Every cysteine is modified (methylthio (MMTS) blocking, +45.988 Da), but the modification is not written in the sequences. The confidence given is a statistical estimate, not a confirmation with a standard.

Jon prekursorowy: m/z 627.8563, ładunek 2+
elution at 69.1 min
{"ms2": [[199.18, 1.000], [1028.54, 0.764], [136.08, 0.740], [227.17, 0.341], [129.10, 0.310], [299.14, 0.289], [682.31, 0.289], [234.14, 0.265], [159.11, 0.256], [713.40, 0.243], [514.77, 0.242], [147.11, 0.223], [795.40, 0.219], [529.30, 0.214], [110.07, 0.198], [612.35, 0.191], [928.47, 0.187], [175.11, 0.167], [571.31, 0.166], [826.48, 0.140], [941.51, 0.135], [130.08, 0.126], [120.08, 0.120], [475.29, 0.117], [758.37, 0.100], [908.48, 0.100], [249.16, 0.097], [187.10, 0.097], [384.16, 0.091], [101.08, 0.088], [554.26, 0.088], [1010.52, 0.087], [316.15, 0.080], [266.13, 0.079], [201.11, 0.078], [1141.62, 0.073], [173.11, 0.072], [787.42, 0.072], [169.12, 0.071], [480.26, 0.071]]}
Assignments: 147.11 [y1 +K], 234.14 [y2 +S], 475.29 [y4 +QI], 612.35 [y5 +H], 713.40 [y6 +T], 826.48 [y7 +L], 941.51 [y8 +D], 1028.54 [y9 +S], 514.77 [y9^2], 1141.62 [y10 +L], 571.31 [y10^2], 227.17 [b2 +LL], 908.48 [b8], 1010.52 [y9-H2O], 199.18 [a2], 266.13 [internal-HQ], 316.15 [internal-LSD], 480.26 [internal-LTHQ], 110.07 [immonium H]
Sequence: LLSDLTHQISK
Confidence in the match: near certain, 99%
PTMs: none
Formula: C55H95N15O18
Mass error: +0.1 ppm
Matched intensity: 54%
Backbone bonds with an ion: 10 of 10
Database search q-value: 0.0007
Protein match: thioredoxin-dependent peroxiredoxin (PRDX4, A0A8V0XCV1)
Taxon: Gallus gallus
Precursor neutral mass: 1253.698 Da
Residues whose order the peaks leave open: none

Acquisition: Derived from Gallus gallus. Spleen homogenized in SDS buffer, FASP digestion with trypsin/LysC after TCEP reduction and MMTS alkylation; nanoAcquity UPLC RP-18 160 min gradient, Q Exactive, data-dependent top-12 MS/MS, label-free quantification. The sample: strain: specific-pathogen-free White Leghorn; material: spleen; time: 4 days post-infection. Enzymatic digestion was performed using trypsin. Tandem mass spectra were obtained on Q Exactive.